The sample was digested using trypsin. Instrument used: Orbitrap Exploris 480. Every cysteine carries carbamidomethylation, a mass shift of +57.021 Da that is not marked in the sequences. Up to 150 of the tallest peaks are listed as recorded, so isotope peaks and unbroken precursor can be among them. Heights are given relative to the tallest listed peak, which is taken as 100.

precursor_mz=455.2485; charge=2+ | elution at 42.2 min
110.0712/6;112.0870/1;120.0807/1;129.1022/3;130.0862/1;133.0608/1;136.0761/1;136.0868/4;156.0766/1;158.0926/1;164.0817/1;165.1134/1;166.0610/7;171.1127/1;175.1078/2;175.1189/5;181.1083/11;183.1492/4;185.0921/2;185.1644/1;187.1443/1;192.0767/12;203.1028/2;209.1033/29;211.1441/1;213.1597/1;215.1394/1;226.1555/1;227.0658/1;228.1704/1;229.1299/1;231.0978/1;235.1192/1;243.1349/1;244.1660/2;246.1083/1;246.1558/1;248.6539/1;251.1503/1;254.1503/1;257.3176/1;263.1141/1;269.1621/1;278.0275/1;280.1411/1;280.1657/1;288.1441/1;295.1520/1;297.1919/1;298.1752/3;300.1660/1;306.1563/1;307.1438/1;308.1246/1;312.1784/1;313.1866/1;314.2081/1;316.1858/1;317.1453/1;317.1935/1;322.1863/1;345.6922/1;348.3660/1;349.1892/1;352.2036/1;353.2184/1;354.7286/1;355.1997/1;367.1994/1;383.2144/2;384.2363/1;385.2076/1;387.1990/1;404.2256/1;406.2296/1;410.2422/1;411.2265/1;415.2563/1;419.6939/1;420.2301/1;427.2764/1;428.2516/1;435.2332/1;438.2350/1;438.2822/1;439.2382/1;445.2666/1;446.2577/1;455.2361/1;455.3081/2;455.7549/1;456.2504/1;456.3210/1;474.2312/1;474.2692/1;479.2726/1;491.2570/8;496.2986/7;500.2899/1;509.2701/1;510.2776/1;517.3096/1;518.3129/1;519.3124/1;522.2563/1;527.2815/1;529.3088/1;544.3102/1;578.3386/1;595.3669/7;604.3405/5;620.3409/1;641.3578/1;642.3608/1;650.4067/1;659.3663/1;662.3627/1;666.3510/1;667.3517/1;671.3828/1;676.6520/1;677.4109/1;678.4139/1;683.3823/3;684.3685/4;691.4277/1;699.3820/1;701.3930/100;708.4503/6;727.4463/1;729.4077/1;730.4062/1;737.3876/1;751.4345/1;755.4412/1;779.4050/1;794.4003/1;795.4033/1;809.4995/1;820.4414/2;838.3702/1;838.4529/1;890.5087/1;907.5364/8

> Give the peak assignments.
175.12 [y1 +R], 246.16 [y2 +A], 317.19 [y3 +A], 404.23 [y4 +S], 491.26 [y5 +S], 604.34 [y6 +I], 701.39 [y7 +P], 838.45 [y8 +H], 209.10 [b2 +AH], 306.16 [b3 +P], 158.09 [y1-17], 229.13 [y2-17], 300.17 [y3-17], 387.20 [y4-17], 474.23 [y5-17], 683.38 [y7-18], 684.37 [y7-17], 820.44 [y8-18], 288.14 [b3-18], 181.11 [a2], 183.15 [int PI-28], 211.14 [int PI], 235.12 [int HP], 246.11 [int SSA], 280.17 [int PIS-18], 298.18 [int PIS], 317.15 [int SSAA], 385.21 [int PISS], 435.23 [int HPIS], 527.28 [int PISSAA], 110.07 [imm H], 112.09 [imm R-17]

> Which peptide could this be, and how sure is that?
AHPISSAAR
Match confidence: high

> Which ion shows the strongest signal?
The signal at m/z 701.3930 is annotated y7: the last 7 residues (PISSAAR), charge 1+.